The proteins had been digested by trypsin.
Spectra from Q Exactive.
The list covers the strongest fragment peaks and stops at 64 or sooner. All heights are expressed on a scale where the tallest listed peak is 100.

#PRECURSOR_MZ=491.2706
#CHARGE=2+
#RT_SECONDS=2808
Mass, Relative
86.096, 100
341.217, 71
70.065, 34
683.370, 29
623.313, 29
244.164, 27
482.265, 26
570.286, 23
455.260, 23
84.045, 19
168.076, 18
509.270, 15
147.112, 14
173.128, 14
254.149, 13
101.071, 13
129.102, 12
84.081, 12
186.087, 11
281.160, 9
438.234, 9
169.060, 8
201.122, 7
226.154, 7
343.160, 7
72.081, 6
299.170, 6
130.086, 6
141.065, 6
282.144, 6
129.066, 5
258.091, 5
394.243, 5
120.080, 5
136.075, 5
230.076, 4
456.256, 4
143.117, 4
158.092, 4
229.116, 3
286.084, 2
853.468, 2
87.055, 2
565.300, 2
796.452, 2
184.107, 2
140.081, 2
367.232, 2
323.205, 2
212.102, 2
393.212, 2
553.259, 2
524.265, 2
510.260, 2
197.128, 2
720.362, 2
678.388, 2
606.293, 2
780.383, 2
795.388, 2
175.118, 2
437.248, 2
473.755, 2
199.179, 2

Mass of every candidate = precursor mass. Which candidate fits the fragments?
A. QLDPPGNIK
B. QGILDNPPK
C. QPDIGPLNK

Chosen: B (QGILDNPPK).

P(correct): 0.99
What each peak is: y(1) +K (147.112); y(2) +P (244.164); y(3) +P (341.217); y(4) +N (455.260); y(5) +D (570.286); y(6) +L (683.370); y(7) +I (796.452); y(8) +G (853.468); b(2) +QG (186.087); b(3) +I (299.170); y(1)-H2O (129.102); y(1)-NH3 (130.086); y(2)-H2O (226.154); y(3)-H2O (323.205); y(4)-H2O (437.248); y(4)-NH3 (438.234); y(5)-NH3 (553.259); b(2)-H2O (168.076); b(2)-NH3 (169.060); b(3)-H2O (281.160); b(3)-NH3 (282.144); b(4)-H2O (394.243); b(5)-H2O (509.270); b(6)-H2O (623.313); b(7)-H2O (720.362); a(1) (101.071); a(2) (158.092); precursor-H2O++ (482.265); internal NP-CO (184.107); internal LD-CO (201.122); internal NP (212.102); internal LD (229.116); internal DN (230.076); internal LDN (343.160); P immonium (70.065); Q-NH3 immonium (84.045); K-NH3 immonium (84.081); L/I immonium (86.096); N immonium (87.055)